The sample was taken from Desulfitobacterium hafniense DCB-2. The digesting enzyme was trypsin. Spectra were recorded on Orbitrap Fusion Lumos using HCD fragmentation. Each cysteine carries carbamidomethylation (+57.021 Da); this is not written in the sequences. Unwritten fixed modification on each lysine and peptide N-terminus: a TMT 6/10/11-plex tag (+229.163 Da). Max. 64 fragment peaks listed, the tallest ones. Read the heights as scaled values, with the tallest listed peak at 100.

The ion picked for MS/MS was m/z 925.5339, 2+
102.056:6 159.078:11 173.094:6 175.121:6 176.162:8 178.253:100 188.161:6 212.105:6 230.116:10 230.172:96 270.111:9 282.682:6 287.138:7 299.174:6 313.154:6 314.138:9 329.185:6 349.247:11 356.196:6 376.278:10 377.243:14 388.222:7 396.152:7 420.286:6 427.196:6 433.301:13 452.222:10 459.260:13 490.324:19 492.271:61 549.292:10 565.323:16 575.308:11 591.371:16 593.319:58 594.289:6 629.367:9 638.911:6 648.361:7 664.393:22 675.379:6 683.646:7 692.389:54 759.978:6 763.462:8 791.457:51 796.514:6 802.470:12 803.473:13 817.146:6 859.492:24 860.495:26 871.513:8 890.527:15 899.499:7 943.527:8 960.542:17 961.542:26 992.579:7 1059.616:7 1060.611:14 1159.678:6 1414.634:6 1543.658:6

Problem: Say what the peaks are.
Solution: internal TG (159.078), internal PN (212.105), tag ion (230.172), internal PNT (313.154), a1 (349.247), y1 (376.278), b1 (377.243), internal PNTGG (427.196), y2 (433.301), y3 (490.324), b2 (492.271), a3 (565.323), b3-H2O (575.308), y4 (591.371), b3 (593.319), a4 (664.393), b4 (692.389), a5 (763.462), b5 (791.457), y6 (802.470), y7 (859.492), y7 M+1 (860.495), b6 (890.527), y8 (960.542), y9 (1059.616)

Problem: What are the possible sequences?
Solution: FDTVVVTGPNTGGK
Match confidence: 99%

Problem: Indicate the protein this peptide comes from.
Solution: Endonuclease MutS2 (mutS2, B8G0M9), residues 326 to 339.

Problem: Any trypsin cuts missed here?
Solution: Missed sites: 0.